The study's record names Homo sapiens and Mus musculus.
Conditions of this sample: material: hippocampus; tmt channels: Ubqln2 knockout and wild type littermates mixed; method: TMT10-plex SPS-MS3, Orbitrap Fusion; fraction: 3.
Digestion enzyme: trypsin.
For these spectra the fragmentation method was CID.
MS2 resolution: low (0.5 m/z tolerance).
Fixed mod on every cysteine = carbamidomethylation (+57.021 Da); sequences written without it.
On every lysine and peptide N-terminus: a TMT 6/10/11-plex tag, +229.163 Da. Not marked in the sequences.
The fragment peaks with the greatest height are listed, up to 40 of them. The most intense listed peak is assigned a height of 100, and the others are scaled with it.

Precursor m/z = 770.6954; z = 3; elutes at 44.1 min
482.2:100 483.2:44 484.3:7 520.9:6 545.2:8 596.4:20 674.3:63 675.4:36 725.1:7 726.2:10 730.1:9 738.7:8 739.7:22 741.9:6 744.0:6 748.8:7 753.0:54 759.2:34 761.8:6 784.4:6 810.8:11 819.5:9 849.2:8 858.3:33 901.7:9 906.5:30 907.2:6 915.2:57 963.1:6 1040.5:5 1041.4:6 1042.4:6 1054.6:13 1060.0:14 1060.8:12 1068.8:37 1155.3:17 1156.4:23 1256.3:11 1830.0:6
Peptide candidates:
1. EGEEPGPDSENSQENPPLR (confidence 90%)
Modifications: only the fixed ones; Molecular formula: C92[13C]4H149N26[15N]O39; Theoretical neutral mass: 2309.0611 Da; Intensity explained: 59%; Bond coverage: 9 of 18; Protein: MAP kinase-activating death domain protein (Madd, Q80U28); Residues: 680-698; Organism: Mus musculus
Assignments: y4 at 482.2 | y5 at 596.4 | y6 at 725.1 | y9 at 1054.6 | y13++ at 741.9 | b3 at 545.2 | b4 at 674.3 | b8 at 1040.5 | b8++ at 520.9 | b10 at 1256.3 | b14++ at 858.3 | b15++ at 915.2 | b18++ at 1068.8 | b7-H2O at 907.2 | b13-H2O++ at 784.4 | y4 13C at 483.2 | b4 13C at 675.4